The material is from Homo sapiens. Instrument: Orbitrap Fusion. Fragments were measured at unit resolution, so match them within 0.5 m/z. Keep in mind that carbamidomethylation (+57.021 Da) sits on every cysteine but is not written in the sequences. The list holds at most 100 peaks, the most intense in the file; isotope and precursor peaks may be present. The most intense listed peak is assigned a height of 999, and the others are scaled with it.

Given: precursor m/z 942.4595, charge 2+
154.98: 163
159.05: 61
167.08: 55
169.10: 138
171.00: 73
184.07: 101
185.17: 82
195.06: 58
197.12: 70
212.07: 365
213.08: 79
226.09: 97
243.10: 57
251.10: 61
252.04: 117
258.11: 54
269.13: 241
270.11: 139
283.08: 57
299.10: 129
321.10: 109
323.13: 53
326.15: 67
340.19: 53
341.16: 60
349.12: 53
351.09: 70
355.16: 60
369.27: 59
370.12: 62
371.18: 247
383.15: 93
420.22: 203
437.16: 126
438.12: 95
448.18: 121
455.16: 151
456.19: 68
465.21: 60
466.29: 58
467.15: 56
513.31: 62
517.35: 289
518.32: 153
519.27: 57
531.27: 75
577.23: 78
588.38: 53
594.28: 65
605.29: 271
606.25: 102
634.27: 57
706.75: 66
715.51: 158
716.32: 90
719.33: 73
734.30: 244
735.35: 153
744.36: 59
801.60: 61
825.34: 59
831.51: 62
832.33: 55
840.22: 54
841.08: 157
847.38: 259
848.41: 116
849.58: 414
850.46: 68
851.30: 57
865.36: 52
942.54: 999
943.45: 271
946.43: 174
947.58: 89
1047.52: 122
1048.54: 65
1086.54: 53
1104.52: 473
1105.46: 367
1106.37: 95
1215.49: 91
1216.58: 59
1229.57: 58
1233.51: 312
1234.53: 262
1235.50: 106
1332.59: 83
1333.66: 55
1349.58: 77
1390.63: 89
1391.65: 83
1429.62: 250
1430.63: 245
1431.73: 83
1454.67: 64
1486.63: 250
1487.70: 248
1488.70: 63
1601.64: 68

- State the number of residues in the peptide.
  Peptide length = 18 residues.

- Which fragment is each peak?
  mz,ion
154.98,y1
270.11,y2
371.18,y3
605.29,y5
734.30,y6
847.38,y7
946.43,y8
1047.52,y9
1104.52,y10
1233.51,y11
1332.59,y12
1429.62,y13
715.51,y13 2+
1486.63,y14
849.58,y16 2+
455.16,b5
1086.54,y10-H2O
169.10,b2-H2O
437.16,b5-H2O
634.27,b7-NH3
1349.58,b14-NH3
159.05,a2
370.12,a4
606.25,y5 13C
848.41,y7 13C
947.58,y8 13C
1048.54,y9 13C
1105.46,y10 13C
1234.53,y11 13C
1333.66,y12 13C
1430.63,y13 13C
1487.70,y14 13C

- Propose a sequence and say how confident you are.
  ADPNGPVEGTVIESFTDK[Label:13C(6)15N(2)], probability 99%

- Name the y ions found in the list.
  y1, y2, y3, y5, y6, y7, y8, y9, y10, y11, y12, y13, y14 and y16.

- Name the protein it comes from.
  Translation initiation factor IF-2, mitochondrial (MTIF2, P46199), residues 349 to 366.